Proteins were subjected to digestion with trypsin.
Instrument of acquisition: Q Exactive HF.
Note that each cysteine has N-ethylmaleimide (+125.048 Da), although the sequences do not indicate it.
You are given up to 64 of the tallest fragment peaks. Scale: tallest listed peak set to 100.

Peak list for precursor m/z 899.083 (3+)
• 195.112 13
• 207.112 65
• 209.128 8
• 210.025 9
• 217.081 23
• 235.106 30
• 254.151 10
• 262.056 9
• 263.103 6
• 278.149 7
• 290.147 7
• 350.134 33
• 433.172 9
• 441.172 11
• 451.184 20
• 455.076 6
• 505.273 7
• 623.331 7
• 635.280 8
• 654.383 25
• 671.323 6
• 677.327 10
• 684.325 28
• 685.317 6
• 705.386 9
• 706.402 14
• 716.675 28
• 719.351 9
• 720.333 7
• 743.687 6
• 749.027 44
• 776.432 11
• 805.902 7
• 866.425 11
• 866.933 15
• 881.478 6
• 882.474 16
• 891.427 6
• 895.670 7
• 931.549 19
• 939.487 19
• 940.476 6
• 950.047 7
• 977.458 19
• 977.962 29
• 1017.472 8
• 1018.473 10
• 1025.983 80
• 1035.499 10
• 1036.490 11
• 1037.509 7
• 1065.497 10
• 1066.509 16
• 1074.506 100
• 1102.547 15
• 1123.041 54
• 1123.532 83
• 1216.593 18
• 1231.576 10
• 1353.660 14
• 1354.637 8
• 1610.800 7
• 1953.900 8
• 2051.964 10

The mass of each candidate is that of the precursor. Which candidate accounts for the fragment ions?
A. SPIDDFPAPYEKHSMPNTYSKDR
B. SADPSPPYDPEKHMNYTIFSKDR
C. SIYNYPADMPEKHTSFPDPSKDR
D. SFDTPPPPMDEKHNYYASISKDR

Result: D, SFDTPPPPMDEKHNYYASISKDR.

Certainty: 0.99
Peak labels:
y2 290.147
y4 505.273
y6 705.386
y7 776.432
y8 939.487
y9 1102.547
y10 1216.593
y11 1353.660
y11 2+ 677.327
y13 1610.800
y13 2+ 805.902
y16 1953.900
y16 2+ 977.458
y17 2+ 1025.983
y18 2+ 1074.506
y19 2+ 1123.041
b2 235.106
b3 350.134
b4 451.184
y17-NH3 2+ 1017.472
y18-H2O 2+ 1065.497
b4-H2O 433.172
a2 207.112
int(PP) 195.112
int(DT) 217.081
int(FD) 263.103
int(PPPPMD) 635.280
y16 2+ isotope 977.962